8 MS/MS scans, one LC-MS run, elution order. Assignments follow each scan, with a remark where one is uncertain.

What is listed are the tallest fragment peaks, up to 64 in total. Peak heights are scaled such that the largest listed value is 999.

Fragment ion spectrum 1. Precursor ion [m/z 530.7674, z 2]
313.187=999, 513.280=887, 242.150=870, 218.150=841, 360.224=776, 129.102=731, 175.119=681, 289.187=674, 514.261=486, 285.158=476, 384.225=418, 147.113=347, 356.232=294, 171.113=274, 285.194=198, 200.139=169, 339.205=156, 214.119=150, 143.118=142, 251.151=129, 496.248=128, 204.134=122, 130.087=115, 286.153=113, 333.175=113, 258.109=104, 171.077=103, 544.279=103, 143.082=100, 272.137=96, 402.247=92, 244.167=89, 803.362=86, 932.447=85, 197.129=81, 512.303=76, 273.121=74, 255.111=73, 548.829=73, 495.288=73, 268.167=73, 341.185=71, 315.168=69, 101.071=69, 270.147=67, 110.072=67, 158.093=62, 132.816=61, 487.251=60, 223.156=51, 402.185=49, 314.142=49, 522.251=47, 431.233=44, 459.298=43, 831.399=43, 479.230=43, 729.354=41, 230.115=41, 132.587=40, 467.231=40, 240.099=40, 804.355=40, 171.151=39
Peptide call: KTEGTPN[+0.9840]QGK
ID confidence: favoured
Other contenders: KTEGTPNQ[+0.9840]GK [outside chance]
Same sequence; the site is what is uncertain.
Ions assigned under the best match: [(101.071, "imm(Q)"), (129.102, "y_1-H2O"), (130.087, "y_1-NH3"), (147.113, "y_1"), (204.134, "y_2"), (315.168, "y_3-NH3"), (341.185, "b_3-H2O"), (522.251, "prec-NH3++"), (544.279, "y_5"), (729.354, "b_7"), (831.399, "y_8"), (932.447, "y_9")]

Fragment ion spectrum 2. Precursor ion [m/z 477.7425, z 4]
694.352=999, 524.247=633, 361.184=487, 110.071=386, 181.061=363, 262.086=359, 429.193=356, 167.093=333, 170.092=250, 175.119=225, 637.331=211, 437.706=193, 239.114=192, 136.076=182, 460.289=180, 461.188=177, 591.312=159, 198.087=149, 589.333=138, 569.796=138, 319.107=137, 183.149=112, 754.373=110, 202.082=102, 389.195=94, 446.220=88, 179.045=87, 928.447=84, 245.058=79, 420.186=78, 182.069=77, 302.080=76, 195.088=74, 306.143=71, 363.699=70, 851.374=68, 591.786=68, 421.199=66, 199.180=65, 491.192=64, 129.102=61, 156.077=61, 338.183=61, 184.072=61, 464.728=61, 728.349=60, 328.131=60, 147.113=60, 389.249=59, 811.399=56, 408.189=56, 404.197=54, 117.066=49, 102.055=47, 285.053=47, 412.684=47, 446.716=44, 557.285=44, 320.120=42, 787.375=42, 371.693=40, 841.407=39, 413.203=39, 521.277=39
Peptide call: THVTH[+57.0215]HPLSDHEATLR
ID confidence: outside chance
Other contenders: THVTHH[+57.0215]PISDHEATLR [outside chance]; THVTH[+57.0215]HPISDHEATLR [outside chance]
Ions assigned under the best match: [(102.055, "imm(E)"), (110.071, "imm(H)"), (175.119, "y_1"), (239.114, "b_2"), (338.183, "b_3"), (363.699, "y_6++"), (389.249, "y_3"), (460.289, "y_4"), (464.728, "y_8++"), (557.285, "y_14+++"), (569.796, "y_10++"), (589.333, "y_5"), (591.786, "b_10++"), (928.447, "y_8")]

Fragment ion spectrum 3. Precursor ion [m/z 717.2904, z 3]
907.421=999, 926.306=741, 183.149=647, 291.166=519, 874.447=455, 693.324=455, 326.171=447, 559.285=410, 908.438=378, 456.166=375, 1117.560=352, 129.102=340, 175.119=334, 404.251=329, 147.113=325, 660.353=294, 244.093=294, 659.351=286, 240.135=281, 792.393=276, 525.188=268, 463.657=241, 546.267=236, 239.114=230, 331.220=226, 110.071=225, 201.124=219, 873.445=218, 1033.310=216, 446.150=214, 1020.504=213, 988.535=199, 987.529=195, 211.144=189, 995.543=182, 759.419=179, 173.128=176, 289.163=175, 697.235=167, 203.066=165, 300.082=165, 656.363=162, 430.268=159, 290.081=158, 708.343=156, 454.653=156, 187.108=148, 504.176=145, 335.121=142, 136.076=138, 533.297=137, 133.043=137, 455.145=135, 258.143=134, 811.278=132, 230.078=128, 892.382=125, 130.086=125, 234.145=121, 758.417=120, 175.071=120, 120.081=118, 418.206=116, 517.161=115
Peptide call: unidentified

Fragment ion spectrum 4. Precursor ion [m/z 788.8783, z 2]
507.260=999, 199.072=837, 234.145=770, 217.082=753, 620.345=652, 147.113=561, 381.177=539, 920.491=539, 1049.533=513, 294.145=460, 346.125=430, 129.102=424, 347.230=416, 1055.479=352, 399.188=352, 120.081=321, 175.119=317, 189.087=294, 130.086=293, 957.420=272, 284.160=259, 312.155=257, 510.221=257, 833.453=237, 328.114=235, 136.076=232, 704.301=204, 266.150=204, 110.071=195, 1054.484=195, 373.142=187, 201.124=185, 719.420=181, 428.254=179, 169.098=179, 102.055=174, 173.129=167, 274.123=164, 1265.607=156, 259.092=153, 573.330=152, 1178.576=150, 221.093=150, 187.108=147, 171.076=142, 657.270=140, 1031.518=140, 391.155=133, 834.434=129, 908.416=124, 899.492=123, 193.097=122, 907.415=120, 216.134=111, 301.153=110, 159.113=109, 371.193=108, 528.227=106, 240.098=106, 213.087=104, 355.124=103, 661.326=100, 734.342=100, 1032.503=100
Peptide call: ET[-18.0106]VSEESNVLC[+57.0215]LSK
ID confidence: uncertain
Other contenders: E[-18.0106]TVSEESNVLC[+57.0215]LSK [uncertain]
Same sequence; the site is what is uncertain.
Ions assigned under the best match: [(102.055, "a_1"), (129.102, "y_1-H2O"), (130.086, "y_1-NH3"), (147.113, "y_1"), (159.113, "internal-VS-CO"), (169.098, "internal-VS-H2O"), (173.129, "internal-LS-CO"), (187.108, "internal-VS"), (189.087, "internal-SE-CO"), (199.072, "internal-SE-H2O"), (201.124, "internal-LS"), (213.087, "b_2"), (216.134, "y_2-H2O"), (217.082, "internal-SE"), (234.145, "y_2"), (259.092, "internal-EE"), (274.123, "internal-LC[+57.0215]"), (284.160, "a_3"), (294.145, "b_3-H2O"), (301.153, "internal-SNV"), (312.155, "b_3"), (328.114, "internal-SEE-H2O"), (346.125, "internal-SEE"), (347.230, "y_3"), (371.193, "a_4"), (381.177, "b_4-H2O"), (399.188, "b_4"), (507.260, "y_4"), (510.221, "b_5-H2O"), (528.227, "b_5"), (620.345, "y_5"), (657.270, "b_6"), (719.420, "y_6"), (833.453, "y_7"), (920.491, "y_8"), (957.420, "b_9"), (1031.518, "y_9-H2O"), (1032.503, "y_9-NH3"), (1049.533, "y_9"), (1178.576, "y_10"), (1265.607, "y_11")]

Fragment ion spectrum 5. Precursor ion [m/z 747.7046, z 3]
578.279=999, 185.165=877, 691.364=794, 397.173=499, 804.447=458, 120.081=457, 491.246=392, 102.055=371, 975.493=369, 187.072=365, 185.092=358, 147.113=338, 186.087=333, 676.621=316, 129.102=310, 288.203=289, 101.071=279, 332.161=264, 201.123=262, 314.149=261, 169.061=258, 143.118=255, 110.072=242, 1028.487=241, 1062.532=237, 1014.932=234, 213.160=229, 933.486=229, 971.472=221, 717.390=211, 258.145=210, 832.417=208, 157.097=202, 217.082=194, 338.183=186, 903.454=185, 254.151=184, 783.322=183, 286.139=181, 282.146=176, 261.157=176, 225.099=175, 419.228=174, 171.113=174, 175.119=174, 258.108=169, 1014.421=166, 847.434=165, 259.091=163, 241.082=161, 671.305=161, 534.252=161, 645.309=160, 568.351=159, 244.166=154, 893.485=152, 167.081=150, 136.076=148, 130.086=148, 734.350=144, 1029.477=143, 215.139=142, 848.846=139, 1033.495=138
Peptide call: EGLDISHLQGQ[+0.9840]EELLSSQEK
ID confidence: uncertain
Other contenders: EGLDISHLQGQEELLSSQEK picked at isotope +1 [outside chance]; EGLDISHLQ[+0.9840]GQEELLSSQEK [outside chance]
Ions assigned under the best match: [(101.071, "imm(Q)"), (102.055, "a_1"), (110.072, "imm(H)"), (129.102, "y_1-H2O"), (130.086, "y_1-NH3"), (143.118, "internal-GL-CO"), (147.113, "y_1"), (169.061, "b_2-H2O"), (171.113, "internal-GL"), (186.087, "internal-QG"), (187.072, "b_2"), (201.123, "internal-IS"), (225.099, "internal-SH"), (241.082, "internal-Q[+0.9840]E-H2O"), (258.108, "internal-QE"), (258.145, "y_2-H2O"), (259.091, "internal-Q[+0.9840]E"), (282.146, "b_3-H2O"), (286.139, "internal-GLD"), (338.183, "internal-ISH"), (397.173, "b_4-H2O"), (491.246, "y_4"), (578.279, "y_5"), (691.364, "y_6"), (734.350, "b_7-H2O"), (804.447, "y_7"), (832.417, "b_15++"), (847.434, "b_8-H2O"), (933.486, "y_8"), (971.472, "y_17++"), (975.493, "b_9-H2O"), (1033.495, "b_10-NH3"), (1062.532, "y_9")]

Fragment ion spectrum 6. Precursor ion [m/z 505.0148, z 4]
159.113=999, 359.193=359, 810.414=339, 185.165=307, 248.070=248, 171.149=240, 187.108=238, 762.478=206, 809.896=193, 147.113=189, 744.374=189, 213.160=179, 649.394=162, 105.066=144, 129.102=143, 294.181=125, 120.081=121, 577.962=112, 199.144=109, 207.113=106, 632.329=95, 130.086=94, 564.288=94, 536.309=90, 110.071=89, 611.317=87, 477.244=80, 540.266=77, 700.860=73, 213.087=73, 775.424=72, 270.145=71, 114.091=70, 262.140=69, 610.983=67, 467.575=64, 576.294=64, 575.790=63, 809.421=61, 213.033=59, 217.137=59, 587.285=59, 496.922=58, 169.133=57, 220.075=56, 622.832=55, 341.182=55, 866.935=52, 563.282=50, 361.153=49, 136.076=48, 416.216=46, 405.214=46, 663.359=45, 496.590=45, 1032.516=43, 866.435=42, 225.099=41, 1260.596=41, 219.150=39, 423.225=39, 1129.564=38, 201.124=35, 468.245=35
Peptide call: SVVLMSHLGRPD[-18.0106]GVPMPDK
ID confidence: favoured
Ions assigned: [(110.071, "imm(H)"), (129.102, "y_1-H2O"), (130.086, "y_1-NH3"), (147.113, "y_1"), (159.113, "a_2"), (171.149, "internal-VV-CO"), (185.165, "internal-VL-CO"), (187.108, "b_2"), (199.144, "internal-VV"), (213.087, "internal-PD"), (213.160, "internal-VL"), (225.099, "internal-SH"), (262.140, "y_2"), (341.182, "y_3-H2O"), (359.193, "y_3"), (467.575, "y_13+++"), (496.590, "y_14+++"), (496.922, "y_14+++ isotope"), (540.266, "y_15+++"), (575.790, "y_11++"), (576.294, "y_11++ isotope"), (577.962, "y_16+++"), (587.285, "y_5"), (610.983, "y_17+++"), (611.317, "y_17+++ isotope"), (632.329, "y_12++"), (700.860, "y_13++"), (744.374, "y_14++"), (809.896, "y_15++"), (866.435, "y_16++"), (866.935, "y_16++ isotope")]

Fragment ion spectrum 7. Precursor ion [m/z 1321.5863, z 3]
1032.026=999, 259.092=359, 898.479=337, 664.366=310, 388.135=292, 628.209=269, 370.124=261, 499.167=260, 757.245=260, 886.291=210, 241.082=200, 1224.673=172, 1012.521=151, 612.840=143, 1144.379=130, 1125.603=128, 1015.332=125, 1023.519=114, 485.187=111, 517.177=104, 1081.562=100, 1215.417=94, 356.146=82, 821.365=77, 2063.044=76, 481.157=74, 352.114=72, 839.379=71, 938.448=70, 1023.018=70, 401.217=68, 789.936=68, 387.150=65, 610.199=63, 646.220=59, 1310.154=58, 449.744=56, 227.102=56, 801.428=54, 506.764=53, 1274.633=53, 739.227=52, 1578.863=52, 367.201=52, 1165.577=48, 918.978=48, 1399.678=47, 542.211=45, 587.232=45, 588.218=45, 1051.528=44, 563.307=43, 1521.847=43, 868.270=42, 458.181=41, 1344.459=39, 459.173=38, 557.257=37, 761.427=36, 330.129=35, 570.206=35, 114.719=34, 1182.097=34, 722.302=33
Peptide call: EEEEEEE[-18.0106]EEAEAGEEAVPEEEGPTVVLNPHPSLGYK
ID confidence: outside chance
Other contenders: EEEEEE[-18.0106]EEEAEAGEEAVPEEEGPTVVLNPHPSLGYK [outside chance]; EEEEEEEEEAE[-18.0106]AGEEAVPEEEGPTVVLNPHPSLGYK [outside chance]; EEEEEEEEE[-18.0106]AEAGEEAVPEEEGPTVVLNPHPSLGYK [outside chance]
Same sequence; the site is what is uncertain.
Ions assigned under the best match: [(227.102, "internal-PE"), (241.082, "b_2-H2O"), (259.092, "b_2"), (330.129, "internal-EEA"), (356.146, "internal-PEE"), (367.201, "y_3"), (370.124, "b_3-H2O"), (387.150, "internal-EAGE"), (388.135, "b_3"), (401.217, "y_7++"), (449.744, "y_8++"), (459.173, "internal-EEAE"), (485.187, "internal-PEEE"), (499.167, "b_4-H2O"), (506.764, "y_9++"), (517.177, "b_4"), (542.211, "internal-PEEEG"), (563.307, "y_10++"), (612.840, "y_11++"), (628.209, "b_5-H2O"), (646.220, "b_5"), (664.366, "y_6"), (757.245, "b_6-H2O"), (761.427, "y_14++"), (789.936, "y_15++"), (801.428, "y_7"), (886.291, "b_7"), (898.479, "y_8"), (918.978, "y_17++"), (1012.521, "y_9"), (1015.332, "b_8"), (1023.018, "y_19-H2O++"), (1023.519, "y_19-NH3++"), (1032.026, "y_19++"), (1081.562, "y_20++"), (1125.603, "y_10"), (1144.379, "b_9"), (1215.417, "b_10"), (1224.673, "y_11"), (1274.633, "y_24++"), (1310.154, "y_25++"), (1344.459, "b_11"), (1521.847, "y_14"), (1578.863, "y_15"), (2063.044, "y_19")]

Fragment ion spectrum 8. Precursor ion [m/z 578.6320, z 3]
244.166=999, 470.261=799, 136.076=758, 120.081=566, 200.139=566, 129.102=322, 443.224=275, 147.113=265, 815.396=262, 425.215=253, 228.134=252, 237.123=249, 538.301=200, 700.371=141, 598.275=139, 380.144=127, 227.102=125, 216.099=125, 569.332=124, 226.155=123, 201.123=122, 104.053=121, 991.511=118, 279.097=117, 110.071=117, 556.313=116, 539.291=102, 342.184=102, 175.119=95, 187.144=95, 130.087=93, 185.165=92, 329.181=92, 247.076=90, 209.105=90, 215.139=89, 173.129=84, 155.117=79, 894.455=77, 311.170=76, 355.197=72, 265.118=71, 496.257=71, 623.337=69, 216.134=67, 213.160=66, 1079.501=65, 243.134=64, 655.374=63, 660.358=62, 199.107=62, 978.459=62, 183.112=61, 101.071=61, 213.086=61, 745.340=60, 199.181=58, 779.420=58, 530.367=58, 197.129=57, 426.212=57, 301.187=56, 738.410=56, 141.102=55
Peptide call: [+57.0215]-GINTLVTYDMVPEPK
ID confidence: favoured
Ions assigned: [(104.053, "imm(M)"), (129.102, "y_1-H2O"), (130.087, "y_1-NH3"), (136.076, "imm(Y)"), (147.113, "y_1"), (173.129, "internal-VT-CO"), (183.112, "internal-VT-H2O"), (185.165, "internal-LV-CO"), (187.144, "internal-TL-CO"), (197.129, "internal-VP"), (199.107, "internal-PE-CO"), (200.139, "a_2"), (201.123, "internal-VT"), (213.160, "internal-LV"), (215.139, "internal-TL"), (216.099, "internal-NT"), (226.155, "y_2-H2O"), (227.102, "internal-PE"), (228.134, "b_2"), (237.123, "internal-TY-CO"), (244.166, "y_2"), (247.076, "internal-DM"), (265.118, "internal-TY"), (279.097, "internal-YD"), (311.170, "internal-INT-H2O"), (329.181, "internal-INT"), (355.197, "y_3-H2O"), (380.144, "internal-TYD"), (425.215, "b_4-H2O"), (443.224, "b_4"), (470.261, "y_4"), (538.301, "b_5-H2O"), (556.313, "b_5"), (569.332, "y_5"), (655.374, "b_6"), (700.371, "y_6"), (738.410, "b_7-H2O"), (815.396, "y_7"), (978.459, "y_8"), (1079.501, "y_9")]

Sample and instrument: The study covers Homo sapiens and Mus musculus. The study maps proteome and phosphoproteome remodeling in pancreatic islets of obese diabetic mice versus controls and in human islets chronically exposed to high glucose, to identify signaling nodes such as GSK3-PDX1 that control insulin secretion. Only one human islet run is present here. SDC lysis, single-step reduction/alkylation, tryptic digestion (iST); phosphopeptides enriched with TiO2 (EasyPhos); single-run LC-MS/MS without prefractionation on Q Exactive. Experimental condition: material: pancreatic islets. Proteolytic enzyme: trypsin. The instrument was Q Exactive, and the fragmentation method was HCD.